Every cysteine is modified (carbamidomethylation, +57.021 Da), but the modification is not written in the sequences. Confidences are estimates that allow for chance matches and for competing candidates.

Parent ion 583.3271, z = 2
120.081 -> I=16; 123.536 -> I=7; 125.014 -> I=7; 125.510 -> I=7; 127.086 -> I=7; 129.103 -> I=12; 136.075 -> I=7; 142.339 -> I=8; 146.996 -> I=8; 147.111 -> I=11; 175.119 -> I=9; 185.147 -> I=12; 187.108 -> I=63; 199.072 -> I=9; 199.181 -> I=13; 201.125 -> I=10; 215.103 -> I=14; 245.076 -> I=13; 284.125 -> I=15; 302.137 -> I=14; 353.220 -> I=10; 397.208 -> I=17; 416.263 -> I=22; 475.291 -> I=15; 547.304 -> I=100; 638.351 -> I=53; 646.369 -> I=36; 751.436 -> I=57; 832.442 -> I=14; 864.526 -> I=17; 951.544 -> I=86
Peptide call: DVSLLYSQLK (confidence 0.99)
Formula: C53H88N12O17; Precursor error: +0.5 ppm; Intensity explained: 57%; From protein: Putative tRNA (cytidine(32)/guanosine(34)-2'-O)-methyltransferase (LOC113498853, A0A7E5W2E9); Neutral mass: 1164.640 Da
Ions assigned:
120.081 -> I=16 ?; 123.536 -> I=7 ?; 125.014 -> I=7 ?; 125.510 -> I=7 ?; 127.086 -> I=7 ?; 129.103 -> I=12 y1-H2O; 136.075 -> I=7 imm. Y; 142.339 -> I=8 ?; 146.996 -> I=8 ?; 147.111 -> I=11 y1; 175.119 -> I=9 ?; 185.147 -> I=12 ?; 187.108 -> I=63 a2; 199.072 -> I=9 ?; 199.181 -> I=13 ?; 201.125 -> I=10 internal-SL; 215.103 -> I=14 b2; 245.076 -> I=13 ?; 284.125 -> I=15 b3-H2O; 302.137 -> I=14 b3; 353.220 -> I=10 ?; 397.208 -> I=17 b4-H2O; 416.263 -> I=22 ?; 475.291 -> I=15 y4; 547.304 -> I=100 ?; 638.351 -> I=53 y5; 646.369 -> I=36 ?; 751.436 -> I=57 y6; 832.442 -> I=14 ?; 864.526 -> I=17 y7; 951.544 -> I=86 y8

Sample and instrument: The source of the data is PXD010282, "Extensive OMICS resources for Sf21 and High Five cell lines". Species in the dataset: Spodoptera frugiperda and Trichoplusia ni. Recorded for this sample: strain: High Five; material: cells; extract: tryptic peptides, high pH reversed-phase prefractionated; method: MaxQuant Andromeda peak list, HCD FTMS. enzyme=trypsin. Note that fragments of known charge are reported as if singly charged.